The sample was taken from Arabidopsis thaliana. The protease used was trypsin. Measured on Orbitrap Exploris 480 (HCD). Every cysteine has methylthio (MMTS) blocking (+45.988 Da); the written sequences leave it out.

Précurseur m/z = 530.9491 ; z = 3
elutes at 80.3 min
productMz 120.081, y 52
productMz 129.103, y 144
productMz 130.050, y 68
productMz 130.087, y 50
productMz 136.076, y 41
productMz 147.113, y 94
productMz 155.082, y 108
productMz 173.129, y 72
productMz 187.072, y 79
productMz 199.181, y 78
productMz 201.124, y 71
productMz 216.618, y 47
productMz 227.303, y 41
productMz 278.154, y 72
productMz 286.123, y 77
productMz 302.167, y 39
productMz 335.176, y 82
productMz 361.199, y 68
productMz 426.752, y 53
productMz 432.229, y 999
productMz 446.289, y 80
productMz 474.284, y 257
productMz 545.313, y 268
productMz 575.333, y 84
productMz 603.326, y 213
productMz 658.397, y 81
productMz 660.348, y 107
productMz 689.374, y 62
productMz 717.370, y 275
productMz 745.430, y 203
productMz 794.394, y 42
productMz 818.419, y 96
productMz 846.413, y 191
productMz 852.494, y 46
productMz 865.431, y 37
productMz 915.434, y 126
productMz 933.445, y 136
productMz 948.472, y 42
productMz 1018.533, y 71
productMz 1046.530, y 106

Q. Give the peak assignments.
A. 120.08 is F immonium, 129.10 is y1-18, 130.09 is y1-17, 147.11 is y1, 155.08 is PG internal, 173.13 is SL-28 internal, 187.07 is EG internal, 201.12 is SL internal, 216.62 is y4^2+, 278.15 is y2, 286.12 is PGM internal, 302.17 is b5^2+, 335.18 is y3, 361.20 is b3, 432.23 is y4, 446.29 is a4, 474.28 is b4, 545.31 is y5, 575.33 is a5, 603.33 is b5, 658.40 is y6, 660.35 is b6, 689.37 is a7, 717.37 is b7, 745.43 is y7, 818.42 is a8, 846.41 is b8, 915.43 is b9-18, 933.45 is b9, 1018.53 is a10, 1046.53 is b10

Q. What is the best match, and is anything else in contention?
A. RFGLEGGESLIPGMK (secure, 99%)